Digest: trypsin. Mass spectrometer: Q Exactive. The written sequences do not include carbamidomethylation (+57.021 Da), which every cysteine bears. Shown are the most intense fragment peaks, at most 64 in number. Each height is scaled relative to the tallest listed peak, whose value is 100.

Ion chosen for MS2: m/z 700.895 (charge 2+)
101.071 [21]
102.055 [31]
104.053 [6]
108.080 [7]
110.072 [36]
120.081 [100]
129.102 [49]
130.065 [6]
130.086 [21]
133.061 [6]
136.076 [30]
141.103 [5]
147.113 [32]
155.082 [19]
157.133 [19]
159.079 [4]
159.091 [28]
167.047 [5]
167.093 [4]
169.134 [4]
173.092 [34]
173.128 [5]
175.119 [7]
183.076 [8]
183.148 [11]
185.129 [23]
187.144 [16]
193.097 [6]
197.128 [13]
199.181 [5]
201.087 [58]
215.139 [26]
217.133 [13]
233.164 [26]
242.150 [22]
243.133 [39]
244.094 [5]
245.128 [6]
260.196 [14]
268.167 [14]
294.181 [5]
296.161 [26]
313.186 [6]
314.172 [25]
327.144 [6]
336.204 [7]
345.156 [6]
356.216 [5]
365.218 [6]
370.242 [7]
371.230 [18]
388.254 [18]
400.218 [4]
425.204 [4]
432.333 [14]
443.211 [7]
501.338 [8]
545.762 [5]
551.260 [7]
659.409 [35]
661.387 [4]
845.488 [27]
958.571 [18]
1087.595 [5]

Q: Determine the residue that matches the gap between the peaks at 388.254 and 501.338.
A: The peaks are 113.084 apart, matching leucine or isoleucine (L/I) with residue mass 113.084.

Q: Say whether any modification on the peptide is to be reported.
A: No reportable modification.

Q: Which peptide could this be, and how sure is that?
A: EALELWSALQLK, 99%

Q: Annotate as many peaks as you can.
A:
101.07	imm. Q
102.06	a1
129.10	y1-H2O
130.09	y1-NH3
147.11	y1
159.09	imm. W
173.09	a2
183.08	b2-H2O
201.09	b2
260.20	y2
296.16	b3-H2O
313.19	internal ALQ
314.17	b3
327.14	internal WSA-H2O
345.16	internal WSA
356.22	internal LEL
370.24	y3-H2O
371.23	y3-NH3
388.25	y3
400.22	internal SALQ
425.20	b4-H2O
443.21	b4
501.34	y4
659.41	y6
845.49	y7
958.57	y8

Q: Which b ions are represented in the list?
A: b2, b3 and b4.